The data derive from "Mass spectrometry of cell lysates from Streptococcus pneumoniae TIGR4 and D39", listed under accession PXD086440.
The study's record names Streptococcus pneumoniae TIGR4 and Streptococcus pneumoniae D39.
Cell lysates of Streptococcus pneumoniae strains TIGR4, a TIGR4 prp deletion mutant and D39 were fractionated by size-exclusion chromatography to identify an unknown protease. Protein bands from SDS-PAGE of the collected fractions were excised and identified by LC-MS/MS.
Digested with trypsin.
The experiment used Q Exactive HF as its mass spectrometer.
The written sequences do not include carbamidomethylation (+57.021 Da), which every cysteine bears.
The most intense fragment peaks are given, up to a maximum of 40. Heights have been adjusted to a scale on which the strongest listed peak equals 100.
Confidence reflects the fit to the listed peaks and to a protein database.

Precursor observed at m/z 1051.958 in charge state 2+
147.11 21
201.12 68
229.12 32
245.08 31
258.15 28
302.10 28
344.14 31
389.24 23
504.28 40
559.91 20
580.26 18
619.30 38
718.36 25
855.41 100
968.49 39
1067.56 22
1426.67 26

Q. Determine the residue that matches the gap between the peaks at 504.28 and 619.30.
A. The residue mass of aspartate (D) is 115.03, which matches the gap of 115.02.

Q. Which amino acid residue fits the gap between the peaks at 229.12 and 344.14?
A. The residue mass of aspartate (D) is 115.03, which matches the gap of 115.02.

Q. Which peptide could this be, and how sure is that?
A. DLDEGM[Oxidation]DEDVIHVDDLEK [confident]

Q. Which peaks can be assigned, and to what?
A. y1 (147.11) | y3 (389.24) | y4 (504.28) | y5 (619.30) | y6 (718.36) | y7 (855.41) | y8 (968.49) | y9 (1067.56) | y12 (1426.67) | b2 (229.12) | b3 (344.14) | y2-H2O (258.15) | a2 (201.12) | int DE (245.08)

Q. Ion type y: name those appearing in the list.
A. y1, y3, y4, y5, y6, y7, y8, y9 and y12.

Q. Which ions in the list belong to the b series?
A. b2 and b3.